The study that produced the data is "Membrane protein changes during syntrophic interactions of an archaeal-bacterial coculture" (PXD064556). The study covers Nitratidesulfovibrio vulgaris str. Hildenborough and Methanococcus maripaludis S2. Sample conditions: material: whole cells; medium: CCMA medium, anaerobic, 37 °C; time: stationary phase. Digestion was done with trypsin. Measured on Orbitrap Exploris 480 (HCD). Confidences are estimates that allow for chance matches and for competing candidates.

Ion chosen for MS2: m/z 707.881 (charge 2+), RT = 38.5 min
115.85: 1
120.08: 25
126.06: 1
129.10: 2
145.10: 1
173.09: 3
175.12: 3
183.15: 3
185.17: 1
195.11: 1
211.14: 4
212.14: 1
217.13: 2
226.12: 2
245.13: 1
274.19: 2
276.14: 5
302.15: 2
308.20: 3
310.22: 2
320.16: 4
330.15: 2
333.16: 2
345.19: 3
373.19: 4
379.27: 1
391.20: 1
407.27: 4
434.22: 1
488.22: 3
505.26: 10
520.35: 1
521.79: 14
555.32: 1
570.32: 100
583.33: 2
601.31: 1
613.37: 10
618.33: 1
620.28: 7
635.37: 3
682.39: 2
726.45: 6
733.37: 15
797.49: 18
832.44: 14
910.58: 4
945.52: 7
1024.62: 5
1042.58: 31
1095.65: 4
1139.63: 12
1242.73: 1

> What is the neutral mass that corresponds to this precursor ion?
In daltons, 1413.747, from (m/z − 1.00728) × 2.

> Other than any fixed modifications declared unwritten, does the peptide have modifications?
No.

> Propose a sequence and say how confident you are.
AGFPPLVIDAAGMR
How sure: 99%

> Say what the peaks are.
120.08 imm F | 175.12 y1 | 183.15 int(PL-CO) | 195.11 int(PP) | 211.14 int(PL) | 217.13 int(FP-CO) | 245.13 int(FP) | 276.14 b3 | 302.15 int(GFP) | 308.20 int(PPL) | 310.22 int(PLV) | 345.19 a4 | 373.19 b4 | 407.27 int(PPLV) | 434.22 y4 | 505.26 y5 | 520.35 int(PPLVI) | 521.79 y10++ | 570.32 y11++ | 583.33 b6 | 620.28 y6 | 635.37 int(PPLVID) | 682.39 b7 | 733.37 y7 | 832.44 y8 | 945.52 y9 | 1042.58 y10 | 1139.63 y11